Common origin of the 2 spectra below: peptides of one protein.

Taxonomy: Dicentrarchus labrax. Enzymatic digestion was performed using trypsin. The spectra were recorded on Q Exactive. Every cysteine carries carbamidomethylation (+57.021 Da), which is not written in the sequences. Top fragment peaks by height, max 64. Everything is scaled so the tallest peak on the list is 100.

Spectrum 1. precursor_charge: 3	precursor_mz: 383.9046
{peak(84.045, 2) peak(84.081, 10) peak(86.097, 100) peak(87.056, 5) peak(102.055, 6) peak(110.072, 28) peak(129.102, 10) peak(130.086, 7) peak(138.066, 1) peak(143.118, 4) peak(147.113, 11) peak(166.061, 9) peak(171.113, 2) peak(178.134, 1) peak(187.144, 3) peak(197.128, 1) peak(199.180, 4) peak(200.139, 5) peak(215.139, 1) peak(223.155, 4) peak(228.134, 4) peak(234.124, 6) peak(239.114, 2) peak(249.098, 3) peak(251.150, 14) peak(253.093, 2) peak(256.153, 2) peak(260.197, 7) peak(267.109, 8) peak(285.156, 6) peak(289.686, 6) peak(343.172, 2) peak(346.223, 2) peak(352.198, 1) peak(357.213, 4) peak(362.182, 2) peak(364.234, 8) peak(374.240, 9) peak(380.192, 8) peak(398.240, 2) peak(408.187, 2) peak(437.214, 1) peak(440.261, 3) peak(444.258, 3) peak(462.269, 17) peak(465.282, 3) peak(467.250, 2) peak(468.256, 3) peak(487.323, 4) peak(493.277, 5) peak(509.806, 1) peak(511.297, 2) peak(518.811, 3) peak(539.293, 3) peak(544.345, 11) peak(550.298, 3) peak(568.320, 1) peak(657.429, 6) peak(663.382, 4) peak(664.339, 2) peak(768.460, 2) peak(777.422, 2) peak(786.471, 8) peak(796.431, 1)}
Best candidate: LIHELGLNLK
Probability: 0.99
Close rivals: nothing close
Fragment annotation:
{peak(84.045, 2)[immonium E-18] peak(84.081, 10)[immonium K-17] peak(86.097, 100)[immonium L/I] peak(87.056, 5)[immonium N] peak(102.055, 6)[immonium E] peak(110.072, 28)[immonium H] peak(129.102, 10)[y1-18] peak(130.086, 7)[y1-17] peak(138.066, 1)[?] peak(143.118, 4)[LG-28 internal] peak(147.113, 11)[y1] peak(166.061, 9)[?] peak(171.113, 2)[LG internal] peak(178.134, 1)[?] peak(187.144, 3)[?] peak(197.128, 1)[?] peak(199.180, 4)[a2] peak(200.139, 5)[LN-28 internal] peak(215.139, 1)[?] peak(223.155, 4)[IH-28 internal] peak(228.134, 4)[LN internal] peak(234.124, 6)[?] peak(239.114, 2)[HE-28 internal] peak(249.098, 3)[HE-18 internal] peak(251.150, 14)[IH internal] peak(253.093, 2)[?] peak(256.153, 2)[?] peak(260.197, 7)[y2] peak(267.109, 8)[HE internal] peak(285.156, 6)[GLN internal] peak(289.686, 6)[?] peak(343.172, 2)[?] peak(346.223, 2)[b3-18] peak(352.198, 1)[?] peak(357.213, 4)[y3-17] peak(362.182, 2)[IHE-18 internal] peak(364.234, 8)[b3] peak(374.240, 9)[y3] peak(380.192, 8)[IHE internal] peak(398.240, 2)[LGLN internal] peak(408.187, 2)[?] peak(437.214, 1)[HELG internal] peak(440.261, 3)[?] peak(444.258, 3)[?] peak(462.269, 17)[y8^2] peak(465.282, 3)[a4] peak(467.250, 2)[?] peak(468.256, 3)[?] peak(487.323, 4)[y4] peak(493.277, 5)[b4] peak(509.806, 1)[y9-18^2] peak(511.297, 2)[?] peak(518.811, 3)[y9^2] peak(539.293, 3)[?] peak(544.345, 11)[y5] peak(550.298, 3)[?] peak(568.320, 1)[?] peak(657.429, 6)[y6] peak(663.382, 4)[b6] peak(664.339, 2)[?] peak(768.460, 2)[y7-18] peak(777.422, 2)[?] peak(786.471, 8)[y7] peak(796.431, 1)[?]}

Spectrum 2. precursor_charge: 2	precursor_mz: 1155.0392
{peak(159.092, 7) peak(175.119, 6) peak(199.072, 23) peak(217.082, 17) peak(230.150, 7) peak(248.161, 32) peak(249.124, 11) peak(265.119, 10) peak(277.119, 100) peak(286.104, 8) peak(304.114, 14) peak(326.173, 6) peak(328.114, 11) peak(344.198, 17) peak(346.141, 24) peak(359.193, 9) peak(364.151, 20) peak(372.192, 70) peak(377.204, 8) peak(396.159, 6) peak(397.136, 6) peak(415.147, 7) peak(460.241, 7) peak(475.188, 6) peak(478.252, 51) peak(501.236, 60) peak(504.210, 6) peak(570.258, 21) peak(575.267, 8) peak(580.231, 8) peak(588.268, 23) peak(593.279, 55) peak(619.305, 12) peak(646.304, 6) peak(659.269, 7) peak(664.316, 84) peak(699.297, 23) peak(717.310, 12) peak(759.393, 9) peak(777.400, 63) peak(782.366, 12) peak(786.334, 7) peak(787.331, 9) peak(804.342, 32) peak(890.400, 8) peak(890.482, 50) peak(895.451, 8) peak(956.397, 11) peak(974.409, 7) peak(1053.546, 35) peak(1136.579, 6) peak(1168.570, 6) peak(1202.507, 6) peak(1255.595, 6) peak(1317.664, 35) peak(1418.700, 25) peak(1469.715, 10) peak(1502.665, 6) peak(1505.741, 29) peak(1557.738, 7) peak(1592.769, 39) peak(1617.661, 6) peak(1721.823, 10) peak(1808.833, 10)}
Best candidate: [Gln->pyro-Glu]-QLFESESSTYTYLLADTETK
Probability: 0.99
Close rivals: nothing close
Fragment annotation:
{peak(159.092, 7)[?] peak(175.119, 6)[?] peak(199.072, 23)[ES-18 internal] peak(217.082, 17)[ES internal] peak(230.150, 7)[y2-18] peak(248.161, 32)[y2] peak(249.124, 11)[FE-28 internal] peak(265.119, 10)[TY internal] peak(277.119, 100)[FE internal] peak(286.104, 8)[SES-18 internal] peak(304.114, 14)[SES internal] peak(326.173, 6)[?] peak(328.114, 11)[?] peak(344.198, 17)[a3] peak(346.141, 24)[FES-18 internal] peak(359.193, 9)[y3-18] peak(364.151, 20)[FES internal] peak(372.192, 70)[b3] peak(377.204, 8)[y3] peak(396.159, 6)[?] peak(397.136, 6)[?] peak(415.147, 7)[?] peak(460.241, 7)[y4-18] peak(475.188, 6)[?] peak(478.252, 51)[y4] peak(501.236, 60)[b4] peak(504.210, 6)[?] peak(570.258, 21)[b5-18] peak(575.267, 8)[y5-18] peak(580.231, 8)[?] peak(588.268, 23)[b5] peak(593.279, 55)[y5] peak(619.305, 12)[?] peak(646.304, 6)[y6-18] peak(659.269, 7)[?] peak(664.316, 84)[y6] peak(699.297, 23)[b6-18] peak(717.310, 12)[b6] peak(759.393, 9)[y7-18] peak(777.400, 63)[y7] peak(782.366, 12)[?] peak(786.334, 7)[b7-18] peak(787.331, 9)[?] peak(804.342, 32)[b7] peak(890.400, 8)[?] peak(890.482, 50)[y8] peak(895.451, 8)[?] peak(956.397, 11)[?] peak(974.409, 7)[b9-18] peak(1053.546, 35)[y9] peak(1136.579, 6)[y10-18] peak(1168.570, 6)[?] peak(1202.507, 6)[?] peak(1255.595, 6)[?] peak(1317.664, 35)[y11] peak(1418.700, 25)[y12] peak(1469.715, 10)[?] peak(1502.665, 6)[?] peak(1505.741, 29)[y13] peak(1557.738, 7)[?] peak(1592.769, 39)[y14] peak(1617.661, 6)[?] peak(1721.823, 10)[y15] peak(1808.833, 10)[y16]}

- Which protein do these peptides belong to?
  Persulfide dioxygenase ETHE1, mitochondrial (ethe1, A0A8P4KDW4).

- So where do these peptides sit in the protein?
  QLFESESSTYTYLLADTETK (70-89), LIHELGLNLK (107-116).

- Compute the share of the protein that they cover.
  Coverage by residue: 30 of 295 (10%).